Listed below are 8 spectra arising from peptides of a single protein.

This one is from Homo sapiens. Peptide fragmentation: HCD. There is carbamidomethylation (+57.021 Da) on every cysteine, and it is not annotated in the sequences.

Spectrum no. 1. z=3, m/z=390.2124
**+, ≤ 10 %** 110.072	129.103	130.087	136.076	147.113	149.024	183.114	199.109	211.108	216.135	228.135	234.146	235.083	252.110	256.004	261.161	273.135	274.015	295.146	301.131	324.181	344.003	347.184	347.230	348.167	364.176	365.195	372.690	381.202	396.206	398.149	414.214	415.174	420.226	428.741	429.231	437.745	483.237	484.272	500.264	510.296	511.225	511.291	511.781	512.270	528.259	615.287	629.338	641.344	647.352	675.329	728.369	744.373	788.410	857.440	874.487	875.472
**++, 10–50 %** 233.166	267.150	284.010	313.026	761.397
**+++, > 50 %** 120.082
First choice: FFLNHYLSK, 99%
Fragment matches: 110.072 is H immonium; 120.082 is F immonium; 129.103 is y1-H2O; 130.087 is y1-NH3; 136.076 is Y immonium; 147.113 is y1; 216.135 is y2-H2O; 228.135 is int LN; 233.166 is int FL-CO; 234.146 is y2; 252.110 is int NH; 261.161 is int FL; 267.150 is a2; 273.135 is int HY-CO; 295.146 is b2; 301.131 is int HY; 324.181 is y5^2+; 347.230 is y3; 365.195 is int LNH; 372.690 is y6-NH3^2+; 381.202 is y6^2+; 414.214 is int HYL; 415.174 is int NHY; 428.741 is y7-H2O^2+; 429.231 is y7-NH3^2+; 437.745 is y7^2+; 510.296 is y4; 528.259 is int LNHY; 629.338 is y5-H2O; 647.352 is y5; 744.373 is y6-NH3; 761.397 is y6; 874.487 is y7

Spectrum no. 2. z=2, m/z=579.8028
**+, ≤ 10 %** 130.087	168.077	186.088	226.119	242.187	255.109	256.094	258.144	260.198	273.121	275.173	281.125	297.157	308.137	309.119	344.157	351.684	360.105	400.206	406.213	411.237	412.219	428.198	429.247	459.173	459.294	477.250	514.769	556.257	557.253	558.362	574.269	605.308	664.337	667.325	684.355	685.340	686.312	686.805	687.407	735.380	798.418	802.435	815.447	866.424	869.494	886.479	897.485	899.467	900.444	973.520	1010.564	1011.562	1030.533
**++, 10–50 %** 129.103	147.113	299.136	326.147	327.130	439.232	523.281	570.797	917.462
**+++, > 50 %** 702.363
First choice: QGSAIPQAMQK, 99%
Fragment matches: 129.103 is y1-H2O; 130.087 is y1-NH3; 147.113 is y1; 168.077 is b2-H2O; 186.088 is b2; 226.119 is int PQ; 255.109 is b3-H2O; 256.094 is b3-NH3; 258.144 is y2-NH3; 273.121 is b3; 275.173 is y2; 297.157 is int PQA; 326.147 is b4-H2O; 327.130 is b4-NH3; 344.157 is b4; 351.684 is y6^2+; 406.213 is y3; 428.198 is int PQAM; 439.232 is b5-H2O; 477.250 is y4; 556.257 is int PQAMQ; 570.797 is precursor-H2O^2+; 605.308 is y5; 664.337 is b7-H2O; 685.340 is y6-NH3; 702.363 is y6; 735.380 is b8-H2O; 798.418 is y7-NH3; 815.447 is y7; 866.424 is b9-H2O; 886.479 is y8; 973.520 is y9; 1030.533 is y10

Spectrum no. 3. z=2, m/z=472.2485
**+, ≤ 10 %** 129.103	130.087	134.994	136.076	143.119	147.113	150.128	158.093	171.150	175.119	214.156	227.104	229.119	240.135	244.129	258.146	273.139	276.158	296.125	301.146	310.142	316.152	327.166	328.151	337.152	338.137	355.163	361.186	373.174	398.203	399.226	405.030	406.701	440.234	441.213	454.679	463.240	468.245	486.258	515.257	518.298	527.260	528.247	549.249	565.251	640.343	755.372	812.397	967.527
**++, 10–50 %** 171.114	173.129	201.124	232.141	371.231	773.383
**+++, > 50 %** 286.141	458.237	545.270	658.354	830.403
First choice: LGDLSPEGR, 99%
Fragment matches: 143.119 is a2; 158.093 is y1-NH3; 171.114 is b2; 173.129 is int LS-CO; 175.119 is y1; 201.124 is int LS; 227.104 is int PE; 229.119 is int DL; 232.141 is y2; 258.146 is a3; 273.139 is y5^2+; 286.141 is b3; 316.152 is int DLS; 361.186 is y3; 371.231 is a4; 373.174 is int GDLS; 399.226 is b4; 406.701 is y8-H2O^2+; 441.213 is y4-NH3; 458.237 is y4; 463.240 is precursor-H2O^2+; 468.245 is b5-H2O; 486.258 is b5; 527.260 is y5-H2O; 528.247 is y5-NH3; 545.270 is y5; 640.343 is y6-H2O; 658.354 is y6; 755.372 is y7-H2O; 773.383 is y7; 812.397 is y8-H2O; 830.403 is y8

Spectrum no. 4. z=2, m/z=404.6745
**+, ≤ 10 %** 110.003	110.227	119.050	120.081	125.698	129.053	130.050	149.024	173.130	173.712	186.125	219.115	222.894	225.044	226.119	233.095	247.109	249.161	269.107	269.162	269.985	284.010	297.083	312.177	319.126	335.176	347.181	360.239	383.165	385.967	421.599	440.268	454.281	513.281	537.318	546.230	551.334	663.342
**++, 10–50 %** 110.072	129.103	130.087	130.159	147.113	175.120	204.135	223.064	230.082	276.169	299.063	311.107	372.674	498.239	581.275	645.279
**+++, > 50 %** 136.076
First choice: YM(+15.99)YMGK, 99%
Fragment matches: 129.103 is y1-H2O; 130.087 is y1-NH3; 136.076 is Y immonium; 147.113 is y1; 186.125 is y2-H2O; 204.135 is y2; 247.109 is b2-CH4SO; 311.107 is b2; 335.176 is y3; 372.674 is precursor-CH4SO^2+; 498.239 is y4; 581.275 is y5-CH4SO; 645.279 is y5

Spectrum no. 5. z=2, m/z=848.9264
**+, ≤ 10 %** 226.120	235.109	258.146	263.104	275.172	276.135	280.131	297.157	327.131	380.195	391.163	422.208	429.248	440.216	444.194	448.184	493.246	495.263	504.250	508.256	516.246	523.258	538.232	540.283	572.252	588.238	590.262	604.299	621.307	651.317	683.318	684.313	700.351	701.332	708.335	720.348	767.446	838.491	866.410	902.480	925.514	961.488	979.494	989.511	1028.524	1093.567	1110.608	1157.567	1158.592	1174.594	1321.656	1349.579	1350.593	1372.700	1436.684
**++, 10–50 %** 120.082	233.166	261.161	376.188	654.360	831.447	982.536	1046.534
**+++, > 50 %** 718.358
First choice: FLDFQGSAIPQAM(+15.99)QK, 99%
Fragment matches: 120.082 is F immonium; 226.120 is int PQ; 233.166 is a2; 235.109 is int DF-CO; 258.146 is y2-NH3; 261.161 is b2; 263.104 is int DF; 275.172 is y2; 276.135 is int FQ; 297.157 is int PQA; 376.188 is b3; 391.163 is int DFQ; 422.208 is y3; 429.248 is y4-CH4SO; 444.194 is int PQAM(+15.99); 448.184 is int DFQG; 493.246 is y4; 495.263 is y9^2+; 504.250 is int LDFQ; 523.258 is b4; 572.252 is int PQAM(+15.99)Q; 621.307 is y5; 651.317 is b5; 654.360 is y6-CH4SO; 701.332 is y6-NH3; 708.335 is b6; 718.358 is y6; 767.446 is y7-CH4SO; 831.447 is y7; 866.410 is b8; 902.480 is y8; 925.514 is y9-CH4SO; 961.488 is b9-H2O; 979.494 is b9; 982.536 is y10-CH4SO; 989.511 is y9; 1028.524 is y10-H2O; 1046.534 is y10; 1157.567 is y11-NH3; 1174.594 is y11; 1321.656 is y12; 1372.700 is y13-CH4SO; 1436.684 is y13

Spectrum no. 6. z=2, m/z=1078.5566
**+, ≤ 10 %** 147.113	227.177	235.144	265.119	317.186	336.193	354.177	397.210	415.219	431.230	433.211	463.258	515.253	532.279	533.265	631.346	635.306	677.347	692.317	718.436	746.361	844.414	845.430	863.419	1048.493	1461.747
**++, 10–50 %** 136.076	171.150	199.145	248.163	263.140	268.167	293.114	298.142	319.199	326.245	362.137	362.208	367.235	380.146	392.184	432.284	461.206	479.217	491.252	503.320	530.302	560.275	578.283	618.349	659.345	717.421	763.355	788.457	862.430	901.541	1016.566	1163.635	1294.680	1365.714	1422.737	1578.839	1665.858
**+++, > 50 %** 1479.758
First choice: VVYESVGGAMFDLAVDALATK, 99%
Fragment matches: 136.076 is Y immonium; 147.113 is y1; 171.150 is a2; 199.145 is b2; 235.144 is int VY-CO; 248.163 is y2; 263.140 is int VY; 265.119 is int YE-CO; 293.114 is int YE; 319.199 is y3; 362.137 is int YES-H2O; 362.208 is b3; 380.146 is int YES; 392.184 is int VYE; 432.284 is y4; 463.258 is a4; 479.217 is int VYES; 491.252 is b4; 503.320 is y5; 560.275 is b5-H2O; 578.283 is b5; 618.349 is y6; 659.345 is b6-H2O; 677.347 is b6; 717.421 is y7; 788.457 is y8; 862.430 is b9; 901.541 is y9; 1016.566 is y10; 1163.635 is y11; 1294.680 is y12; 1365.714 is y13; 1422.737 is y14; 1461.747 is y15-H2O; 1479.758 is y15; 1578.839 is y16; 1665.858 is y17

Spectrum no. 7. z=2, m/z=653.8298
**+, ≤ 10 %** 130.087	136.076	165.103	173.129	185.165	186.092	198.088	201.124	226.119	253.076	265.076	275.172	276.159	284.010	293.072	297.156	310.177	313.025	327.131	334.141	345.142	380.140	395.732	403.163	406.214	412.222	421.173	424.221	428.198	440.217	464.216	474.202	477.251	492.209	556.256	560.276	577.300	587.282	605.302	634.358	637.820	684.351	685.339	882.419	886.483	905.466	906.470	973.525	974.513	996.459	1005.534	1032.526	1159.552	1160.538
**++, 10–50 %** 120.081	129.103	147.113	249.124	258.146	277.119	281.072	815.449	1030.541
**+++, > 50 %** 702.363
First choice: FQ(+0.98)GSAIPQAMQK, 99%
Fragment matches: 120.081 is F immonium; 129.103 is y1-H2O; 130.087 is y1-NH3; 147.113 is y1; 226.119 is int PQ; 249.124 is a2; 258.146 is y2-NH3; 275.172 is y2; 277.119 is b2; 297.156 is int PQA; 334.141 is b3; 345.142 is int Q(+0.98)GSA; 403.163 is b4-H2O; 406.214 is y3; 421.173 is b4; 428.198 is int PQAM; 464.216 is a5; 474.202 is b5-H2O; 477.251 is y4; 492.209 is b5; 556.256 is int PQAMQ; 577.300 is a6; 587.282 is b6-H2O; 605.302 is b6; 685.339 is y6-NH3; 702.363 is y6; 815.449 is y7; 886.483 is y8; 973.525 is y9; 1030.541 is y10; 1160.538 is b11

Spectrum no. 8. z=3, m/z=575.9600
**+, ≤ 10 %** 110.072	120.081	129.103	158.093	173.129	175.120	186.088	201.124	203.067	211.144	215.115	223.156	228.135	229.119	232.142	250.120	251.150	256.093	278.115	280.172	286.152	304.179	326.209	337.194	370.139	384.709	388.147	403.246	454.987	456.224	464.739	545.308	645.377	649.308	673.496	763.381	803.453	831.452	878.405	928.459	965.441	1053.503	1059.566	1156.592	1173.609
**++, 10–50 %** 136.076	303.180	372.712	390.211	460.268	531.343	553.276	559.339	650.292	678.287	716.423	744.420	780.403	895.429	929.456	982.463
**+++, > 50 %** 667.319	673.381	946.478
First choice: RFVGVNASDINYSAGR, 90%
Fragment matches: 120.081 is F immonium; 136.076 is Y immonium; 158.093 is y1-NH3; 175.120 is y1; 186.088 is int NA; 201.124 is int DI-CO; 203.067 is int SD; 215.115 is y2-NH3; 228.135 is int IN; 229.119 is int DI; 232.142 is y2; 250.120 is int NY-CO; 278.115 is int NY; 280.172 is b5^2+; 286.152 is y3-NH3; 303.180 is y3; 304.179 is b2; 337.194 is b6^2+; 372.712 is b7^2+; 388.147 is int NASD; 390.211 is y4; 403.246 is b3; 460.268 is b4; 464.739 is b9-H2O^2+; 531.343 is a5; 553.276 is y5; 559.339 is b5; 649.308 is y6-H2O; 650.292 is y6-NH3; 667.319 is y6; 673.381 is b6; 716.423 is a7; 744.420 is b7; 763.381 is y7-NH3; 780.403 is y7; 803.453 is a8; 831.452 is b8; 878.405 is y8-NH3; 895.429 is y8; 928.459 is b9-H2O; 929.456 is b9-NH3; 946.478 is b9; 965.441 is y9-NH3; 982.463 is y9; 1053.503 is y10; 1059.566 is b10; 1156.592 is b11-NH3; 1173.609 is b11

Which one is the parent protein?
Prostaglandin reductase 3 (PTGR3, Q8N4Q0).

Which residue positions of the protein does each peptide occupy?
FLDFQGSAIPQAMQK (21-35), FQGSAIPQAMQK (24-35), QGSAIPQAMQK (25-35), RFVGVNASDINYSAGR (70-85), VVYESVGGAMFDLAVDALATK (243-263), FFLNHYLSK (303-311), LGDLSPEGR (334-342), YMYMGK (355-360).

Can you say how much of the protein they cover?
76/377 residues (20%).